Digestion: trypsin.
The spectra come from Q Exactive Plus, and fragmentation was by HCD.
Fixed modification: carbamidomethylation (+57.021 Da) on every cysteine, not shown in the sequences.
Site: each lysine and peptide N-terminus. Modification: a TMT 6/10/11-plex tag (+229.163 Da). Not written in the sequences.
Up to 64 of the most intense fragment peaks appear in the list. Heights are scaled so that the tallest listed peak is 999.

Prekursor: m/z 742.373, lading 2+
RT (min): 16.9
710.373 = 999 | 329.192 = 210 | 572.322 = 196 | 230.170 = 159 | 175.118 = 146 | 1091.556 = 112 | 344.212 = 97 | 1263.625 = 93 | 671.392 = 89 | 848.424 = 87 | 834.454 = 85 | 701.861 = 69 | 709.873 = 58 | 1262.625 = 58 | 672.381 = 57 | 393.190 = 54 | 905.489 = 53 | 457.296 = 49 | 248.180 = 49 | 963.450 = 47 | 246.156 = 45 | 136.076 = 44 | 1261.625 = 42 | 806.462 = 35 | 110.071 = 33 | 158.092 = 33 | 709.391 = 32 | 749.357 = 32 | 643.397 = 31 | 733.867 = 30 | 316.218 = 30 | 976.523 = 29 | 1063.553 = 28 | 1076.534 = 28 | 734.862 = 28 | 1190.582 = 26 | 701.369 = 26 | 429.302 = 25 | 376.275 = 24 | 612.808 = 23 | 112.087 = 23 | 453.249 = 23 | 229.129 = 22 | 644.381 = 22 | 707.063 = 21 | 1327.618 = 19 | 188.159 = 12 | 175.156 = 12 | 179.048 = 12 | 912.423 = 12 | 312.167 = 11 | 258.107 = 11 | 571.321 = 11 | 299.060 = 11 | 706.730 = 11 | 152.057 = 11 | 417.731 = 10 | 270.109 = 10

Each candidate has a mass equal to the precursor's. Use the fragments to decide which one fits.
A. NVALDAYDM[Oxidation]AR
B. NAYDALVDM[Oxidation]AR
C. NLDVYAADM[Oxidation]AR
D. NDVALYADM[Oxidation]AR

The answer is NLDVYAADM[Oxidation]AR, option C. Matched b and y ions stand at 6 for A, 6 for B, 12 for C and 7 for D.

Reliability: 0.99
Peak labels: {"immonium R-NH3": 112.087, "immonium Y": 136.076, "y1-NH3+": 158.092, "y1+": 175.118, "y2-NH3+": 229.129, "whole tag": 230.170, "y2+": 246.156, "AAD internal": 258.107, "a1+": 316.218, "y3-CH4SO+": 329.192, "b1+": 344.212, "y3+": 393.190, "a2+": 429.302, "b2+": 457.296, "b3+": 572.322, "a4+": 643.397, "b4+": 671.392, "parent-CH4SO++": 710.373, "y7-CH4SO+": 749.357, "a5+": 806.462, "b5+": 834.454, "y8-CH4SO+": 848.424, "b6+": 905.489, "y8+": 912.423, "y9-CH4SO+": 963.450, "b7+": 976.523, "a8+": 1063.553, "y10-CH4SO+": 1076.534, "b8+": 1091.556}